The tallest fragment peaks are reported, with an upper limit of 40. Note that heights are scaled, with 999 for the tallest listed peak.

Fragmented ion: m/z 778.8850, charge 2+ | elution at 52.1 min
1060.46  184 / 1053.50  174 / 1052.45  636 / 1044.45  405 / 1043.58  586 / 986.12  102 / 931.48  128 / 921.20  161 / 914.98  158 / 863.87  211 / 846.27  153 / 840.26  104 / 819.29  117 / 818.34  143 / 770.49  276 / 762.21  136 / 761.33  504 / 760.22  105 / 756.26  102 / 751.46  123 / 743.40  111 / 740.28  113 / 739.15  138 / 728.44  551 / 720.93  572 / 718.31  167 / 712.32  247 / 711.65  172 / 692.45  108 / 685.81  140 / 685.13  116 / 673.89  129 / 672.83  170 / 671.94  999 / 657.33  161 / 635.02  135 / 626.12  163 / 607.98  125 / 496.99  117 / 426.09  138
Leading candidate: (ac)-MDHAELTTEQVLK
Certainty: very high
Other contenders: -
Mods: acetylation on the N-terminus; Calculated mass: 1555.7552 Da; Mass error: +0.2 ppm; Share of listed intensity explained: 15%; Bond coverage: 7 of 12; Neutral mass: 1555.755 Da
Explained peaks: 818.34 [y7], 931.48 [y8], 1060.46 [y9], 635.02 [y11++], 692.45 [y12++], 426.09 [b3], 496.99 [b4], 626.12 [b5], 739.15 [b6], 840.26 [b7]

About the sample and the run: The proteins were cleaved with trypsin. The technique used to fragment the peptides was CID. Fragment tolerance: 0.5 m/z.